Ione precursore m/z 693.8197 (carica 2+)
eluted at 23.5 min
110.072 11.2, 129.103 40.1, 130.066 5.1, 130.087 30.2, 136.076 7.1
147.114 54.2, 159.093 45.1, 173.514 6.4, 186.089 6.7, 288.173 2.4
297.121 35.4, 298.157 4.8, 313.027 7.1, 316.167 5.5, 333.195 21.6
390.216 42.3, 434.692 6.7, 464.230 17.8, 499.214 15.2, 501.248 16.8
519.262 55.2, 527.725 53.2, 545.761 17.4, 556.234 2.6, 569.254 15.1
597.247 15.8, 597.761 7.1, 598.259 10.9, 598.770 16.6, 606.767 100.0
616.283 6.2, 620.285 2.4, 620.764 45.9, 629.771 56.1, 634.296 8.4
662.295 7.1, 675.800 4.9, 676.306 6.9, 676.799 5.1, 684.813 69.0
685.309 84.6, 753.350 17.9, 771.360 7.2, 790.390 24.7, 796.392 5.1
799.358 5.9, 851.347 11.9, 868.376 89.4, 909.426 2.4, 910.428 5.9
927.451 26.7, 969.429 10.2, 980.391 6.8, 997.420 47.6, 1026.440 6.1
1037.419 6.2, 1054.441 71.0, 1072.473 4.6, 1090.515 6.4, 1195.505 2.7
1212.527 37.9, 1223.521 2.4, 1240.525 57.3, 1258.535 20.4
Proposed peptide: [-17.0265]-QGQYHRDEGWK
Certainty: 0.99
Modifications: cyclisation to pyroglutamate on the N-terminus
Molecular formula: C61H83N19O19
Explained intensity: 79%
Bonds covered: 8 of 10
Protein match: Protein Wnt-7a (WNT7A, O00755)
Species: Homo sapiens
Precursor neutral mass: 1385.625 Da
Residues whose order the peaks leave open: Q1-Q3
Peak labels: imm. H = 110.07, y1-H2O = 129.10, y1-NH3 = 130.09, imm. Y = 136.08, y1 = 147.11, imm. W = 159.09, internal GQ = 186.09, b3 = 297.12, y2-NH3 = 316.17, y2 = 333.20, y3 = 390.22, b7 2+ = 434.69, y7 2+ = 464.23, b8 2+ = 499.21, y4-H2O = 501.25, y4 = 519.26, b9 2+ = 527.73, y8 2+ = 545.76, a5 = 569.25, b5 = 597.25, y5-H2O = 616.28, b10 2+ = 620.76, parent-H2O 2+ = 684.81, parent-NH3 2+ = 685.31, b6 = 753.35, y6 = 790.39, b7-NH3 = 851.35, b7 = 868.38, y7-NH3 = 910.43, y7 = 927.45, a8 = 969.43, b8-NH3 = 980.39, b8 = 997.42, a9 = 1026.44, b9-NH3 = 1037.42, b9 = 1054.44, y8 = 1090.52, a10 = 1212.53, b10 = 1240.53

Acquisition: The sample material stems from Homo sapiens. Protease used: trypsin. Fragmentation: HCD.